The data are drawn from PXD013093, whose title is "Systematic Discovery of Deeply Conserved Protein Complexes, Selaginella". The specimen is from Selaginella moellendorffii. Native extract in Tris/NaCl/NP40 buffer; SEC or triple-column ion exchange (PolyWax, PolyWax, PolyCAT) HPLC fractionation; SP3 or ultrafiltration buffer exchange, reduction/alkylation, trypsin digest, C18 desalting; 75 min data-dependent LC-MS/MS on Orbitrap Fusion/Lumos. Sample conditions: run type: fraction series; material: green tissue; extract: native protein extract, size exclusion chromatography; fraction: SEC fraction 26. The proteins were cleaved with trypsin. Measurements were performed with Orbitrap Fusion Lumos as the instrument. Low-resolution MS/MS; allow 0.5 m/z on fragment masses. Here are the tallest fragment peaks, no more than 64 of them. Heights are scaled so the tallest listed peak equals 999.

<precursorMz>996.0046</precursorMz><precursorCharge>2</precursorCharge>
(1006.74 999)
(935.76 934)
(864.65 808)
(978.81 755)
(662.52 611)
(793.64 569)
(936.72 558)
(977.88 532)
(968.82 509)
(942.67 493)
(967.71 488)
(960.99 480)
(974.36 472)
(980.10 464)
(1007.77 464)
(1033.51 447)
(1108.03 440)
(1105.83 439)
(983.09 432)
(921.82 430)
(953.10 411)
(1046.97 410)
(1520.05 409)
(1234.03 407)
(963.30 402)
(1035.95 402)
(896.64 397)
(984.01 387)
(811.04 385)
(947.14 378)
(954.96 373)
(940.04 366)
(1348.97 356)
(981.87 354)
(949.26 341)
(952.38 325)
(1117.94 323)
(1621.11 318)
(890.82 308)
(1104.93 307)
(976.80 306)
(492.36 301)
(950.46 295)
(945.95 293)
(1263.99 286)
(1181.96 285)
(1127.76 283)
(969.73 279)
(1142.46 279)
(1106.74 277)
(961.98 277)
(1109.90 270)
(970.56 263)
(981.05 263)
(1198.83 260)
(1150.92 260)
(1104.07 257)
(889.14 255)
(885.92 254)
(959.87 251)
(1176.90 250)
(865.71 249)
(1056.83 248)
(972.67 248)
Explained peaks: 492.36 -> y4, 662.52 -> y6, 793.64 -> y7, 864.65 -> y8, 935.76 -> y9, 1006.74 -> y10, 1105.83 -> y11, 1234.03 -> y12, 1348.97 -> y13, 1520.05 -> y15, 1621.11 -> y16, 811.04 -> y16 2+, 889.14 -> y18 2+, 1056.83 -> b11, 1127.76 -> b12, 1198.83 -> b13, 967.71 -> b10-H2O, 1109.90 -> b12-H2O, 865.71 -> y8 iso1, 936.72 -> y9 iso1, 1007.77 -> y10 iso1, 1106.74 -> y11 iso1
Leading candidate: LTGVTGNDQVAAAMGIYGPR 99%
Elemental formula: C85H139N25O28S; Mass error: +0.2 ppm; Bond coverage: 12 of 19; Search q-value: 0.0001; Protein match: Sedoheptulose-1,7-bisphosphatase, chloroplastic (SELMODRAFT_105333, D8RQS9); Location: 135-154; Taxon: Selaginella moellendorffii; Neutral mass: 1989.995 Da; Order taken from the database: L1-T2, G3-V4, G6-N7, G15-I16, Y17-R20